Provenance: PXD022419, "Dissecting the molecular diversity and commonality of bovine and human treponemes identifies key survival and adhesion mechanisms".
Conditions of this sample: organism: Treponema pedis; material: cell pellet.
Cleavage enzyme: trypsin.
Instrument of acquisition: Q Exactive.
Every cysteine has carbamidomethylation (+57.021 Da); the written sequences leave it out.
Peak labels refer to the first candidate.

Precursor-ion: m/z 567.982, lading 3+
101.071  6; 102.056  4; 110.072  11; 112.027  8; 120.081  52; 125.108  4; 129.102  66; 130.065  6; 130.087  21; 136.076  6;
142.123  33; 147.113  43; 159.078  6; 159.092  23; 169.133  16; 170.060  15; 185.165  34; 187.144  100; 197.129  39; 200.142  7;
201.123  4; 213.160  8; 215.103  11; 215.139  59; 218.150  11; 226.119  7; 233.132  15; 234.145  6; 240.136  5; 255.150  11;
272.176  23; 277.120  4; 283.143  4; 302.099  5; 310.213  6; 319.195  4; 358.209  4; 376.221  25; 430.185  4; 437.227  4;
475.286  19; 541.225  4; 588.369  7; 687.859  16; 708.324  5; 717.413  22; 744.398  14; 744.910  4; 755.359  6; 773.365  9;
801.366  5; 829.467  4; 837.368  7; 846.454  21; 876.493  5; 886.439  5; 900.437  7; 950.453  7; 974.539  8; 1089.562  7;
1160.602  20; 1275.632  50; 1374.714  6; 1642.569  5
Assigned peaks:
| m/z | ion |
|---|---|
| 147.113 | y1 +K |
| 218.150 | y2 +A |
| 319.195 | y3 +T |
| 376.221 | y4 +G |
| 475.286 | y5 +V |
| 588.369 | y6 +I |
| 717.413 | y7 +E |
| 846.454 | y8 +E |
| 974.539 | y9 +K |
| 1089.562 | y10 +D |
| 1160.602 | y11 +A |
| 1275.632 | y12 +D |
| 1374.714 | y13 +V |
| 687.859 | y13++ |
| 744.398 | y14++ +L |
| 215.139 | b2 +IT |
| 129.102 | y1-H2O |
| 130.087 | y1-NH3 |
| 201.123 | y2-NH3 |
| 358.209 | y4-H2O |
| 197.129 | b2-H2O |
| 310.213 | b3-H2O |
| 187.144 | a2 |
| 185.165 | LV-CO internal |
| 213.160 | LV internal |
| 215.103 | VD internal |
| 302.099 | DAD internal |
| 102.056 | immonium E |
Peptide candidates:
1. ITLVDADKEEIVGTAK: near certain
Molecular formula: C74H128N18O27
Calculated mass: 1700.9196 Da
Bonds covered: 14 of 15
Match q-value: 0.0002
Protein: Glutamate mutase (mutL2, S5ZZA6)
Measured neutral mass: 1700.924 Da